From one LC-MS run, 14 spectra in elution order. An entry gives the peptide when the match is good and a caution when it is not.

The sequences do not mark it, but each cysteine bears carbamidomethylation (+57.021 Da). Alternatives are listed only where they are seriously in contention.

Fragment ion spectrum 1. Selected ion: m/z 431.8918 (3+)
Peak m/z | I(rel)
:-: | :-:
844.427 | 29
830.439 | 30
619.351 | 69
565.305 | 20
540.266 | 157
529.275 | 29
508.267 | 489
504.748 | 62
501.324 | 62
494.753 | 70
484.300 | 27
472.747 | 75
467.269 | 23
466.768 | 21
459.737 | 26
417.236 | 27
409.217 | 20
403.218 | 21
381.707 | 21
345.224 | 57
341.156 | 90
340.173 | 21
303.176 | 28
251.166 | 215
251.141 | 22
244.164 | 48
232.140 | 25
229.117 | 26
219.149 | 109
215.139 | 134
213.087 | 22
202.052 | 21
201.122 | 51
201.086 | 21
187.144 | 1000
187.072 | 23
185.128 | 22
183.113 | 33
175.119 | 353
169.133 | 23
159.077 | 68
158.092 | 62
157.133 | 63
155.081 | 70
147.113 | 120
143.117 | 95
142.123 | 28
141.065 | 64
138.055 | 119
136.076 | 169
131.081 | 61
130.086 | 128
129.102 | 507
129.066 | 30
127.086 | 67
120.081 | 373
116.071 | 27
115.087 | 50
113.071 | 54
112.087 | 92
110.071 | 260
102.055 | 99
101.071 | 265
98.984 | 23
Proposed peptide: TIAM(ox)GSTDGLRR [0.90]
Calculated mass: 1292.6507 Da; Matched intensity: 42%; Precursor neutral mass: 1292.654 Da
Explained peaks:
175.119,y1
501.324,y4
251.166,y4 2+
504.748,y9 2+
540.266,y10 2+
215.139,b2
158.092,y1-NH3
484.300,y4-NH3
844.427,y8-NH3
472.747,y9-CH4SO 2+
508.267,y10-CH4SO 2+
187.144,a2
112.087,imm. R-NH3

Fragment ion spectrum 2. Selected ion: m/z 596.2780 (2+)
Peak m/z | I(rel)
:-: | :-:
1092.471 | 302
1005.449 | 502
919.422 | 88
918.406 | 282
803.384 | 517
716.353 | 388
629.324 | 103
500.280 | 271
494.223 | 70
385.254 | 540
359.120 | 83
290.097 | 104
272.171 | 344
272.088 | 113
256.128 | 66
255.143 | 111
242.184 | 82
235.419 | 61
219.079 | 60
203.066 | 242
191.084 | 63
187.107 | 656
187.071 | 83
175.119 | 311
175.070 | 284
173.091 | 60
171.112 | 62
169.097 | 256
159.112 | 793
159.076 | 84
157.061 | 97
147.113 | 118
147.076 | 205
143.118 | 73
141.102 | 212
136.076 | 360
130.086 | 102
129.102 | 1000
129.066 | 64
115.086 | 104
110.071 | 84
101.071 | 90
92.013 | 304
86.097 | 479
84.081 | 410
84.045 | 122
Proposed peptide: VSSDSSEDLPR [0.99]
Calculated mass: 1190.5415 Da; Matched intensity: 66%; Precursor neutral mass: 1190.541 Da
Explained peaks:
175.119,y1
272.171,y2
385.254,y3
500.280,y4
629.324,y5
716.353,y6
803.384,y7
918.406,y8
1005.449,y9
1092.471,y10
187.107,b2
255.143,y2-NH3
494.223,y9-H2O 2+
169.097,b2-H2O
256.128,b3-H2O
159.112,a2
147.076,int SS-CO
157.061,int SS-H2O
175.070,int SS
203.066,int SD
272.088,int SSD-H2O
290.097,int SSD
84.045,imm. E-H2O
86.097,imm. L/I

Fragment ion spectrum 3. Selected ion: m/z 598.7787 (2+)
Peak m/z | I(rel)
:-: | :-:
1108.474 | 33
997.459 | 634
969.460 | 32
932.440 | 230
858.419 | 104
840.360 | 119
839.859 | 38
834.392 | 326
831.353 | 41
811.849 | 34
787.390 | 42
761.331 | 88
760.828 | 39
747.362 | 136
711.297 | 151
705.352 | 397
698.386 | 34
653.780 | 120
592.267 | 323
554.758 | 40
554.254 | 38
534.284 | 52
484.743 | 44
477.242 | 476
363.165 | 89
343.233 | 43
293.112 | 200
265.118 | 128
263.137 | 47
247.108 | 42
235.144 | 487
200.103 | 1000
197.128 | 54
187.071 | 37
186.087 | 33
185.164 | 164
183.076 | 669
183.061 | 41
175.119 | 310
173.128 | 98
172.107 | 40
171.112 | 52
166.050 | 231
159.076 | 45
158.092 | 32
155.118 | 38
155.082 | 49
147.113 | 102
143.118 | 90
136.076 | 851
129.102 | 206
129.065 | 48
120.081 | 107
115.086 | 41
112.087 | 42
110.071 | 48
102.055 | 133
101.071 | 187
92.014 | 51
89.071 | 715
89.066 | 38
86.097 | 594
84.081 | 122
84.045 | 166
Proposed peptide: AQYEIDSNTR [0.99]
Calculated mass: 1195.5469 Da; Matched intensity: 60%; Precursor neutral mass: 1195.543 Da
Explained peaks:
175.119,y1
477.242,y4
592.267,y5
705.352,y6
834.392,y7
997.459,y8
200.103,b2
363.165,b3
158.092,y1-NH3
554.254,y9-H2O 2+
183.076,b2-NH3
172.107,a2
265.118,int YE-CO
293.112,int YE
84.045,imm. E-H2O
86.097,imm. L/I
101.071,imm. Q
102.055,imm. E
112.087,imm. R-NH3
136.076,imm. Y
554.758,y9-H2O 2+ iso1

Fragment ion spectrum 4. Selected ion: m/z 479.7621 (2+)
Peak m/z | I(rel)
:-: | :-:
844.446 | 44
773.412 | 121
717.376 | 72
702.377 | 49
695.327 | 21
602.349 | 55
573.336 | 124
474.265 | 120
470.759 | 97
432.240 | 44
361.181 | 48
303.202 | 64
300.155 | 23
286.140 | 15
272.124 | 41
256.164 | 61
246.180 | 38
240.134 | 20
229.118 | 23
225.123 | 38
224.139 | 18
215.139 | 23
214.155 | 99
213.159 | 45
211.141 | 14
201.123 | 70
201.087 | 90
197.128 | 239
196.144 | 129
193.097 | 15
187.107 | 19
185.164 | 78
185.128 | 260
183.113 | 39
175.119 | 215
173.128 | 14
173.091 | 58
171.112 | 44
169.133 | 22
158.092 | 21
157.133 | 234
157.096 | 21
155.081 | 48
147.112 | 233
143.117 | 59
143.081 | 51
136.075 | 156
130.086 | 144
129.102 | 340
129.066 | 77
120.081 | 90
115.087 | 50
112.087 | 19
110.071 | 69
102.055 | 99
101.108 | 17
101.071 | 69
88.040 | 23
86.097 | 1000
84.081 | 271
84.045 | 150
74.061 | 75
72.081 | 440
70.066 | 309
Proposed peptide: QIDGIEGVK [0.99]
Calculated mass: 957.5131 Da; Matched intensity: 50%; Precursor neutral mass: 957.510 Da
Explained peaks:
147.112,y1
246.180,y2
303.202,y3
432.240,y4
602.349,y6
717.376,y7
129.102,y1-H2O
130.086,y1-NH3
224.139,b2-H2O
225.123,b2-NH3
101.071,a1
214.155,a2
470.759,parent-H2O 2+
286.140,int IDG
300.155,int GIE
72.081,imm. V
84.045,imm. E-H2O
84.081,imm. K-NH3
86.097,imm. L/I
88.040,imm. D
101.108,imm. K
102.055,imm. E

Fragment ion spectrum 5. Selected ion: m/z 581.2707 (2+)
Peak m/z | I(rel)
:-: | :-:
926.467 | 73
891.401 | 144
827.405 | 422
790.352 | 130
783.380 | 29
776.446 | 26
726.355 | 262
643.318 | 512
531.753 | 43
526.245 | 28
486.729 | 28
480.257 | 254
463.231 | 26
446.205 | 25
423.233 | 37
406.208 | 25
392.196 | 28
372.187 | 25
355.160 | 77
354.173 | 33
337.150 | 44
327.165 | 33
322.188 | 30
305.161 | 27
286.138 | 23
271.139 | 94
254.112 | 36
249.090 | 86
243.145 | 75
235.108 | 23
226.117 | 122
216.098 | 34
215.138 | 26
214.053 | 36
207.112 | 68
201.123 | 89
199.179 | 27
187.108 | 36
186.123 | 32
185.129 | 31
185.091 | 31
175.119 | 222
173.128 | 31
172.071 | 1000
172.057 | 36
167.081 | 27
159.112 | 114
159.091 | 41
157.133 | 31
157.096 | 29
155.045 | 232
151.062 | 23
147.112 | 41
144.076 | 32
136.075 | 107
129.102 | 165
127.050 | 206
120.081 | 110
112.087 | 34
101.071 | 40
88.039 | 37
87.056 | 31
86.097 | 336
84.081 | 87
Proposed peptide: GNVTMYASYR [0.90]
Calculated mass: 1160.5284 Da; Matched intensity: 37%; Precursor neutral mass: 1160.527 Da
Explained peaks:
175.119,y1
790.352,y6
891.401,y7
446.205,y7 2+
172.071,b2
271.139,b3
372.187,b4
486.729,y8-H2O 2+
155.045,b2-NH3
254.112,b3-NH3
354.173,b4-H2O
355.160,b4-NH3
144.076,a2
243.145,a3
87.056,imm. N
112.087,imm. R-NH3
136.075,imm. Y

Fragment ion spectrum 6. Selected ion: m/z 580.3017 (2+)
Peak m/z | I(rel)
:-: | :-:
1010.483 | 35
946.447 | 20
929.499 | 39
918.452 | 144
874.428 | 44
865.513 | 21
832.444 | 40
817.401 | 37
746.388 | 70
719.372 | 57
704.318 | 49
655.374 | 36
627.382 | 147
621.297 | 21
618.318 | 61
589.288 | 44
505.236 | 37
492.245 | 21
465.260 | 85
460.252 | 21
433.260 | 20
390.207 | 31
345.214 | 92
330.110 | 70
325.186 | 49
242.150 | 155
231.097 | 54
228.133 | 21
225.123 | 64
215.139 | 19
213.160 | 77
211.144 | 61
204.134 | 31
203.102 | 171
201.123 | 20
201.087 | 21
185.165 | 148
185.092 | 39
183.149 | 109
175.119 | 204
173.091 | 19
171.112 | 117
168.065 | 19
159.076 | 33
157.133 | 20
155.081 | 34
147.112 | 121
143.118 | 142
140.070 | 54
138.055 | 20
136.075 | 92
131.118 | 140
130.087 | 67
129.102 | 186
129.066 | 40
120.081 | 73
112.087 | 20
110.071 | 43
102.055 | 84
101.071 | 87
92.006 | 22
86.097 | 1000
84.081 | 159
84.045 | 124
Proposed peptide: IQTLDEVADR [0.99]
Calculated mass: 1158.5881 Da; Matched intensity: 40%; Precursor neutral mass: 1158.589 Da
Explained peaks:
175.119,y1
460.252,y4
589.288,y5
704.318,y6
817.401,y7
918.452,y8
242.150,b2
225.123,b2-NH3
325.186,b3-H2O
84.045,imm. E-H2O
86.097,imm. L/I
101.071,imm. Q
102.055,imm. E
112.087,imm. R-NH3

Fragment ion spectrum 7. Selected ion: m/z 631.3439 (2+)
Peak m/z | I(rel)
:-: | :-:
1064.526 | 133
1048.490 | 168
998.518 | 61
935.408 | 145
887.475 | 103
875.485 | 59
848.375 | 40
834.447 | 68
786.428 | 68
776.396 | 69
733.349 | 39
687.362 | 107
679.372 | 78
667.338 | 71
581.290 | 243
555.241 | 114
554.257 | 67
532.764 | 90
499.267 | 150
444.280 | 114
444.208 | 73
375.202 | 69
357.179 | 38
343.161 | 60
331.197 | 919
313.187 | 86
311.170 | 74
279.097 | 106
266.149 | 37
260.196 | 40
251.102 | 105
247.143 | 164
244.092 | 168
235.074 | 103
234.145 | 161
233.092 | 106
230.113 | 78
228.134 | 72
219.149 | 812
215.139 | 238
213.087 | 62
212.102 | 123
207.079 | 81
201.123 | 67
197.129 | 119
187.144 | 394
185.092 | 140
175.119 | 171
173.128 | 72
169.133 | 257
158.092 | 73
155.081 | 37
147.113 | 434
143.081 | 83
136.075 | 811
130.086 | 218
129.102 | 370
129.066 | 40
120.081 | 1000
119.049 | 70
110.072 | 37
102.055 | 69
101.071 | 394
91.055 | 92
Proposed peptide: FVQTVNEIPSK [0.99]
Calculated mass: 1260.6714 Da; Matched intensity: 58%; Precursor neutral mass: 1260.673 Da
Explained peaks:
147.113,y1
234.145,y2
331.197,y3
444.280,y4
687.362,y6
786.428,y7
887.475,y8
247.143,b2
375.202,b3
129.102,y1-H2O
130.086,y1-NH3
313.187,y3-H2O
998.518,y9-NH3
499.267,y9-H2O 2+
219.149,a2
173.128,int TV-CO
185.092,int PS
201.123,int TV
212.102,int QT-H2O
228.134,int VQ
230.113,int QT
244.092,int NE
343.161,int VNE
357.179,int NEI
444.208,int TVNE
101.071,imm. Q
102.055,imm. E
120.081,imm. F

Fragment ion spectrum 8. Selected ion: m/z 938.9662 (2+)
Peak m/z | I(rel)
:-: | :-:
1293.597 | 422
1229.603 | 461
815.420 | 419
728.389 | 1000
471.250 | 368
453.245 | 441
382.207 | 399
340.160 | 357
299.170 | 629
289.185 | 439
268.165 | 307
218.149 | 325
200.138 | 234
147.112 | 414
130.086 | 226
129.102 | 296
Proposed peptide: ATINALTEM(ox)TSPDQVAAK [0.90]
Calculated mass: 1875.9248 Da; Matched intensity: 88%; Precursor neutral mass: 1875.918 Da
Explained peaks:
147.112,y1
218.149,y2
289.185,y3
728.389,y7
815.420,y8
1293.597,y12
471.250,b5
129.102,y1-H2O
130.086,y1-NH3
200.138,y2-H2O
268.165,b3-H2O
382.207,b4-H2O
453.245,b5-H2O
299.170,int INA

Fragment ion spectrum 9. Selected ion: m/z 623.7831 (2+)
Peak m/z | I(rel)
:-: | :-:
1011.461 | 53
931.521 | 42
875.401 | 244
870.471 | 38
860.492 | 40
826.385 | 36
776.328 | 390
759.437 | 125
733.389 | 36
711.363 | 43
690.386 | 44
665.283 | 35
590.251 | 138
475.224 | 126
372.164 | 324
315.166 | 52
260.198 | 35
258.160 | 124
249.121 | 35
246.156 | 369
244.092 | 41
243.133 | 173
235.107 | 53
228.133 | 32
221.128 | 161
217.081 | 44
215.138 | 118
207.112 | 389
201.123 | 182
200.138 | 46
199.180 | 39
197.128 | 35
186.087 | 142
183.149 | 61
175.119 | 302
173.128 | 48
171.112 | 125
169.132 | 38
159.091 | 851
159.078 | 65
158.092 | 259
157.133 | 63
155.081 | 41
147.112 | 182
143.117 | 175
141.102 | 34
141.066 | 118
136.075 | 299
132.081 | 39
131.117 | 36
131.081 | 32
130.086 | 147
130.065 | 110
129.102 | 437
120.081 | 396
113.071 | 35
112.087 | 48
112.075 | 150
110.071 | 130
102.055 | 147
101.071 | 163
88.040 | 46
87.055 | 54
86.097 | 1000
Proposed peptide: NAWVWDNDAR [0.99]
Calculated mass: 1245.5527 Da; Matched intensity: 35%; Precursor neutral mass: 1245.552 Da
Explained peaks:
175.119,y1
246.156,y2
475.224,y4
590.251,y5
776.328,y6
875.401,y7
186.087,b2
372.164,b3
87.055,a1
158.092,a2
88.040,imm. D
112.087,imm. R-NH3
159.091,imm. W

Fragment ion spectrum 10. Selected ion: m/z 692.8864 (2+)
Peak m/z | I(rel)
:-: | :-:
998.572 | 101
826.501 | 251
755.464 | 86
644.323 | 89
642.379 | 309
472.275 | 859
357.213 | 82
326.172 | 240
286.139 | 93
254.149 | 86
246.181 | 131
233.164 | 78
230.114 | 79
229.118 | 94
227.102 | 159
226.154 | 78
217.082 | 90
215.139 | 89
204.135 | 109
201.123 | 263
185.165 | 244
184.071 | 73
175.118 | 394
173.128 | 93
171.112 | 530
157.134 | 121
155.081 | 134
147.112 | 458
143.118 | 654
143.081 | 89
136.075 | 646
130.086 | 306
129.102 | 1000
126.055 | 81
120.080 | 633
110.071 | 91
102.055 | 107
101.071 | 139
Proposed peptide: VADTTAAIGLPEVK [0.99]
Calculated mass: 1383.7609 Da; Matched intensity: 63%; Precursor neutral mass: 1383.758 Da
Explained peaks:
147.112,y1
246.181,y2
472.275,y4
642.379,y6
755.464,y7
826.501,y8
171.112,b2
286.139,b3
129.102,y1-H2O
130.086,y1-NH3
357.213,y3-H2O
143.118,a2
143.081,int AA
201.123,int EV-CO
217.082,int DT
227.102,int PE
229.118,int EV
326.172,int PEV
102.055,imm. E

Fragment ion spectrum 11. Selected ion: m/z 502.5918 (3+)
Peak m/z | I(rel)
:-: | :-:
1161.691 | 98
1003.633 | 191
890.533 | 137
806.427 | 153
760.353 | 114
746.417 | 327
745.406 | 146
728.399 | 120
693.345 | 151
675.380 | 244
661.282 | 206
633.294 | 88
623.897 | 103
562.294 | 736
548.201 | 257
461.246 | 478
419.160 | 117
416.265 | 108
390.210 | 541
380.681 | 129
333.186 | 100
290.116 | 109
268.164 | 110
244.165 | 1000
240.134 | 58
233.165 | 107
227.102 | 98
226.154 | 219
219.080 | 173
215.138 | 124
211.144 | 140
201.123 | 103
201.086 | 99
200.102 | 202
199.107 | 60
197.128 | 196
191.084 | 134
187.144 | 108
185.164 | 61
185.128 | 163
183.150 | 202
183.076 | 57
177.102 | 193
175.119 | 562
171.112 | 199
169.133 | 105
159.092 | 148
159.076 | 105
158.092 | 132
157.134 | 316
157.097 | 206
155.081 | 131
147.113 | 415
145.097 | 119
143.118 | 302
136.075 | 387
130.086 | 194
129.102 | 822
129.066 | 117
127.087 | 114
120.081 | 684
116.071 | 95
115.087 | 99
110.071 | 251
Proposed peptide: GYLIDLAELNNDR [0.75] or something else [0.25]
Precursor neutral mass: 1504.754 Da
Explained peaks:
175.119,y1
760.353,y6
380.681,y6 2+
562.294,b5
675.380,b6
746.417,b7
158.092,y1-NH3
728.399,b7-H2O
136.075,imm. Y

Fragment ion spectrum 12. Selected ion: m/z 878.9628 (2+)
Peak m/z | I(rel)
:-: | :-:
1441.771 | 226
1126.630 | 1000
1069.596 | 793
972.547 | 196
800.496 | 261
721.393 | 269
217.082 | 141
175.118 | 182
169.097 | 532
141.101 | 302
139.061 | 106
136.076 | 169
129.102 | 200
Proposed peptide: TDVPAFGPGDTVVVQVR [0.90]
Calculated mass: 1755.9155 Da; Matched intensity: 89%; Precursor neutral mass: 1755.911 Da
Explained peaks:
175.118,y1
800.496,y7
972.547,y9
1069.596,y10
1126.630,y11
1441.771,y14
721.393,y14 2+
217.082,b2
141.101,int PA-CO
169.097,int PA

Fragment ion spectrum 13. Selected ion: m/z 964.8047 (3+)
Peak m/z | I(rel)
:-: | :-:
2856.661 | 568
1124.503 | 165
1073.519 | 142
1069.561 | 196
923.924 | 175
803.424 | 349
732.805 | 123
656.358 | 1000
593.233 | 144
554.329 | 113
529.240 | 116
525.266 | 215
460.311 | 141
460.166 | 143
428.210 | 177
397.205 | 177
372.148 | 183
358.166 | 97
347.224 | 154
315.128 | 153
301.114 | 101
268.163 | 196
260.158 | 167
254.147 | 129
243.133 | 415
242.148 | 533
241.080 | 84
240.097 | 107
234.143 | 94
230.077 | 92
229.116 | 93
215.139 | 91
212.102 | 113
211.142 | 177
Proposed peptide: TNDELM(ox)QQM(ox)QNVALEEQAVEVLLSK [0.60] or something else [0.40]
Precursor neutral mass: 2891.392 Da
Explained peaks:
234.143,y2
347.224,y3
460.311,y4
460.166,b4

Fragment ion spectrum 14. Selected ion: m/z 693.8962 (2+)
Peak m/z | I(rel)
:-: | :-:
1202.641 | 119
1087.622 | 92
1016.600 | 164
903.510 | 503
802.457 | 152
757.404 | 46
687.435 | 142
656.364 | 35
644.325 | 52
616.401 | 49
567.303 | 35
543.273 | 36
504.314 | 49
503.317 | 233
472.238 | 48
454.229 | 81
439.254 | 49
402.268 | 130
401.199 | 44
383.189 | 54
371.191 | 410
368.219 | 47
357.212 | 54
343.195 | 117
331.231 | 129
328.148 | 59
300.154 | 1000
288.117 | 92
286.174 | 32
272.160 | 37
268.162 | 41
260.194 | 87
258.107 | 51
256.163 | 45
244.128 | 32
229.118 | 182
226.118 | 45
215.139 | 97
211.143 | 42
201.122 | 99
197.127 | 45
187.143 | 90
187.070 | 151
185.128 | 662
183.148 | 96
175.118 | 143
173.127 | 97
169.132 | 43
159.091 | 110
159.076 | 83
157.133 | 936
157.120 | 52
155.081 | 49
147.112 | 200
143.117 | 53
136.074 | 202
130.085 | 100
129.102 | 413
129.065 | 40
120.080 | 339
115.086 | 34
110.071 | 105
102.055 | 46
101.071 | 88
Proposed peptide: ALDALTDAITAALK [0.99]
Calculated mass: 1385.7766 Da; Matched intensity: 76%; Precursor neutral mass: 1385.778 Da
Explained peaks:
147.112,y1
260.194,y2
331.231,y3
402.268,y4
503.317,y5
616.401,y6
687.435,y7
802.457,y8
903.510,y9
1016.600,y10
1087.622,y11
1202.641,y12
185.128,b2
300.154,b3
371.191,b4
129.102,y1-H2O
130.085,y1-NH3
567.303,b6-H2O
157.133,a2
272.160,a3
343.195,a4
159.076,int DA-CO
187.070,int DA
187.143,int LT-CO
197.127,int LT-H2O
201.122,int LD-CO
215.139,int LT
226.118,int TAA-H2O
229.118,int LD
244.128,int TAA
256.163,int AAL
268.162,int ALT-H2O
286.174,int ALT
288.117,int TDA
357.212,int AITA
401.199,int DALT

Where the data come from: The peptides come from proteins digested with trypsin. Analysis was carried out on Q Exactive.